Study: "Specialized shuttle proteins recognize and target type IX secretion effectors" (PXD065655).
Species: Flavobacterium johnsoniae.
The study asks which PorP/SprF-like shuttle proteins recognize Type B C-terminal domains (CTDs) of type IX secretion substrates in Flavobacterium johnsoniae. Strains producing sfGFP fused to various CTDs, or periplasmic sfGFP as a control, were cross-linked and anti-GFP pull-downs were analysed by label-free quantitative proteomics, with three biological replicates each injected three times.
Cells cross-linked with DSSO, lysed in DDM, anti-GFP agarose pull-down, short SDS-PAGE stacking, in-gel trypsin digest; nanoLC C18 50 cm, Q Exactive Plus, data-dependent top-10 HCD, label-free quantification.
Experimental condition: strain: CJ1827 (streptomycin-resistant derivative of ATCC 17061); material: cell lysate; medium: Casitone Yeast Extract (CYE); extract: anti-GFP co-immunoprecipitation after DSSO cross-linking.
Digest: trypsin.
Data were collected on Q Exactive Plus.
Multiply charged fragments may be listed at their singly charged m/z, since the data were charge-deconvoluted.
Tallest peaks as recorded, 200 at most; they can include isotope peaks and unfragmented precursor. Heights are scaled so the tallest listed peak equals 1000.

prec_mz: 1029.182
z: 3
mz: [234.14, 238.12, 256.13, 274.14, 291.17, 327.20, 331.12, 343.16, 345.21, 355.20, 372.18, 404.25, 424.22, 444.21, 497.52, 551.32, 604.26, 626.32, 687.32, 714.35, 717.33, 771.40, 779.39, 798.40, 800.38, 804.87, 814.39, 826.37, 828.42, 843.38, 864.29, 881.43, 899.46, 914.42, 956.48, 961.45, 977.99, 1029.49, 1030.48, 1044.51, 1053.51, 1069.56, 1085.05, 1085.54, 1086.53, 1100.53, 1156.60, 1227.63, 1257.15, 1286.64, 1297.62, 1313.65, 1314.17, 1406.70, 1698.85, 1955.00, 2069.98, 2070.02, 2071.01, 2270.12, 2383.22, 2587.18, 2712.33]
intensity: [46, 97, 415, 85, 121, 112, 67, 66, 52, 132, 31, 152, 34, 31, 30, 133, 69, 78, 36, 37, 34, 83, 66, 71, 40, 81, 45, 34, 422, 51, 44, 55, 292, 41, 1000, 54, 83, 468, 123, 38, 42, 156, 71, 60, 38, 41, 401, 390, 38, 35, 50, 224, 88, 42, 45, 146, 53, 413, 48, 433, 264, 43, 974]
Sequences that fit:
- VSSVSGGEITVN(+0.98)GKADNLEASLGAGGYFLGSK, very high, 98%
Mods: deamidation on N12 | Formula: C133H213N35O49 | Theoretical neutral mass: 3084.5251 Da | Bonds covered: 19 of 31 | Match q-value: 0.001 | Protein match: Putative auto-transporter adhesin, head GIN domain (SAMN05444388_101928, A0A1M5HMU5)
Marked peaks:
  234.14 y2
  256.13 b3-18
  274.14 b3
  291.17 y3
  331.12 internal-SGGE
  343.16 internal-DNL
  355.20 b4-18
  372.18 internal-N(+0.98)GKA
  404.25 y4
  424.22 internal-YFL
  551.32 y5
  771.40 y7
  798.40 b9-18
  800.38 b17-17^2+
  828.42 y8
  899.46 y9
  956.48 y10
  977.99 y20^2+
  1069.56 y11
  1085.05 y22^2+
  1156.60 y12
  1227.63 y13
  1313.65 y27^2+
  1406.70 y29^2+
  1698.85 y17
  1955.00 y20
  2070.02 y21
  2071.01 y21 isotope
  2270.12 y23
  2383.22 y24